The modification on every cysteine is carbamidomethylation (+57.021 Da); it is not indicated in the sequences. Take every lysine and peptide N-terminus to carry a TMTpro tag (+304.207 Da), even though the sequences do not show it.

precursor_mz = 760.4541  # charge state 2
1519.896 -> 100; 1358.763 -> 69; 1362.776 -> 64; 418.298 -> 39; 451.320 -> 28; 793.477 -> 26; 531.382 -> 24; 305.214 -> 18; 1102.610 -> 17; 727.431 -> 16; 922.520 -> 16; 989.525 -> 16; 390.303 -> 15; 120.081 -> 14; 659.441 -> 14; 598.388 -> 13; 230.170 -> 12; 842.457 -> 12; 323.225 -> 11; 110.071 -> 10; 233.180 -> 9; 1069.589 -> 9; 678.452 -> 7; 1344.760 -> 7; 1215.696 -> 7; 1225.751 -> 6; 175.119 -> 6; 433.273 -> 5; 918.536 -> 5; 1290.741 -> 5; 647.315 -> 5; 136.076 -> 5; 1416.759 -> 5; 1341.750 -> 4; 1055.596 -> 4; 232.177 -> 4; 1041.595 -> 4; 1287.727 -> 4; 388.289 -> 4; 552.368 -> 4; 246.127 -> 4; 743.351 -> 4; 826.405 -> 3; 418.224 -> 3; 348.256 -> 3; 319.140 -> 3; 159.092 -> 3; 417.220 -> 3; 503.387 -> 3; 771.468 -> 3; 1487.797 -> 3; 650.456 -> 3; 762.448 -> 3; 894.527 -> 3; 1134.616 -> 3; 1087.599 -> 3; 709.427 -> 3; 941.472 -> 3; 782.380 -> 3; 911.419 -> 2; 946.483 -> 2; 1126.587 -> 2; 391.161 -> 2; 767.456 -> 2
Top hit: LLFDEFK
Certainty: secure
Alternative assignments: none found
Chemical formula: C61[13C]14H116N10[15N]4O18
Mass error: -0.4 ppm
Backbone bonds with an ion: 6 of 6
Measured neutral mass: 1518.894 Da
Order taken from the database: none
Marked peaks: Imm-F 120.081, tag ion 305.214, a1 390.303, b1 418.298, y1 451.320, a2 503.387, b2 531.382, y2 598.388, a3 650.456, b3 678.452, y3-H2O 709.427, y3 727.431, b4 793.477, y4 842.457, a5 894.527, b5 922.520, y5 989.525, a6 1041.595, b6 1069.589, y6 1102.610, precursor 1519.896

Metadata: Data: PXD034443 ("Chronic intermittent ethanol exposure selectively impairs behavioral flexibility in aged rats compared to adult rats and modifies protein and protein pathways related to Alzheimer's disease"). Sample: Rattus norvegicus. The sample: material: hippocampus; time: aged (70 weeks old at start); tmt mix: ethanol gavage and water gavage rats; fraction: 12. Cleaved with trypsin. Acquisition was done on Q Exactive HF.